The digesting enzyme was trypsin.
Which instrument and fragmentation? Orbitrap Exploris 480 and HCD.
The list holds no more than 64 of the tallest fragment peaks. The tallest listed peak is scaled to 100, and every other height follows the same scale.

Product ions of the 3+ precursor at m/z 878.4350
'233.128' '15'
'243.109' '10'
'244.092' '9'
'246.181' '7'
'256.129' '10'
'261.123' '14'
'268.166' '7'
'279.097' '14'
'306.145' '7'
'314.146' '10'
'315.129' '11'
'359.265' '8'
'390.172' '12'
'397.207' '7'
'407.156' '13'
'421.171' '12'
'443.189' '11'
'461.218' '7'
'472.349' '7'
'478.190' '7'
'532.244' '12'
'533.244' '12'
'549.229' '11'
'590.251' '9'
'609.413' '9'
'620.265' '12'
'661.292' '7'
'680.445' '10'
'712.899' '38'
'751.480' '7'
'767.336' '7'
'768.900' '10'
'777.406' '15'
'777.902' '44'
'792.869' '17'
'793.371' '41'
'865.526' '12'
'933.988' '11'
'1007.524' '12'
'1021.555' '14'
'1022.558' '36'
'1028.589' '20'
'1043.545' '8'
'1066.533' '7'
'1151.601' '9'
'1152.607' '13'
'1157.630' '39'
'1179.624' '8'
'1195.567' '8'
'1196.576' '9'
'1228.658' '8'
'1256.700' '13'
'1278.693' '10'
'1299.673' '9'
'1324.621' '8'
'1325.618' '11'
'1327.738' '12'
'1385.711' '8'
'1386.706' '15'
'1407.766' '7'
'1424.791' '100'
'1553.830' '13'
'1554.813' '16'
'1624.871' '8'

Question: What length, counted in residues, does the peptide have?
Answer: 25 residues.

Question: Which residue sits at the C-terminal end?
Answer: Lysine, i.e. K.

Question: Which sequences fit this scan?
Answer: AAYDQAFGGQAEPAVEYNAAHILVK - 99%

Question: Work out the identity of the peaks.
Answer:
m/z 246.181: y2
m/z 359.265: y3
m/z 472.349: y4
m/z 609.413: y5
m/z 680.445: y6
m/z 751.480: y7
m/z 865.526: y8
m/z 1028.589: y9
m/z 1157.630: y10
m/z 1256.700: y11
m/z 1327.738: y12
m/z 1424.791: y13
m/z 712.899: y13^2
m/z 1553.830: y14
m/z 1624.871: y15
m/z 933.988: y18^2
m/z 1007.524: y19^2
m/z 306.145: b3
m/z 421.171: b4
m/z 549.229: b5
m/z 620.265: b6
m/z 767.336: b7
m/z 1407.766: y13-NH3
m/z 768.900: y14-NH3^2
m/z 243.109: int GGQ
m/z 244.092: int DQ
m/z 268.166: int PAV
m/z 279.097: int YD
m/z 314.146: int GGQA
m/z 315.129: int DQA
m/z 397.207: int EPAV
m/z 407.156: int YDQ
m/z 478.190: int AYDQ

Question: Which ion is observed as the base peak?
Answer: At m/z 1424.791 the ion is y13, which denotes the last 13 residues (PAVEYNAAHILVK), charge 1+.

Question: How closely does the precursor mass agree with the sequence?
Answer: We calculate m/z 878.4380, so the error is -3.4 ppm.

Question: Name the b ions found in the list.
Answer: b3, b4, b5, b6 and b7.